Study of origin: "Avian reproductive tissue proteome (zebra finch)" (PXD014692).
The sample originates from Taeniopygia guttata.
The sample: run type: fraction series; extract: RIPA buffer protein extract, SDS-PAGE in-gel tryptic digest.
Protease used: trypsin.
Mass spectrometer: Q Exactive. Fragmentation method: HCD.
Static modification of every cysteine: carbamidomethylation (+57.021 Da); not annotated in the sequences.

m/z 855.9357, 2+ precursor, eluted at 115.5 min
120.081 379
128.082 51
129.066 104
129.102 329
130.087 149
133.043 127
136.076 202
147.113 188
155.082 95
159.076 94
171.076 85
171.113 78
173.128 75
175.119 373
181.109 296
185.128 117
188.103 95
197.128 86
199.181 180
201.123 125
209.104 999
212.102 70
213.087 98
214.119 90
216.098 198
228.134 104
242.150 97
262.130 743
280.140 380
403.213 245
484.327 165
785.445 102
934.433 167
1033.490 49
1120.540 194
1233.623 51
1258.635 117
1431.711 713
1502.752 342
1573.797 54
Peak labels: {"LS-28 internal": 173.128, "y1": 175.119, "a2": 181.109, "LS internal": 201.123, "b2": 209.104, "b3-18": 262.130, "b3": 280.140, "y3": 403.213, "y8": 934.433, "y9": 1033.490, "y10": 1120.540, "y11": 1233.623, "y13": 1431.711, "y14": 1502.752, "y15": 1573.797}
Peptide candidates:
- HAAPTLSVSELSDMPR, 0.90
Modified residues: none
Calculated monoisotopic mass: 1709.8407 Da
Backbone bonds with an ion: 9 of 15
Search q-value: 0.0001
Protein: Thymopoietin (TMPO, A0A674HP53)
Protein's organism: Taeniopygia guttata
Observed mass: 1709.857 Da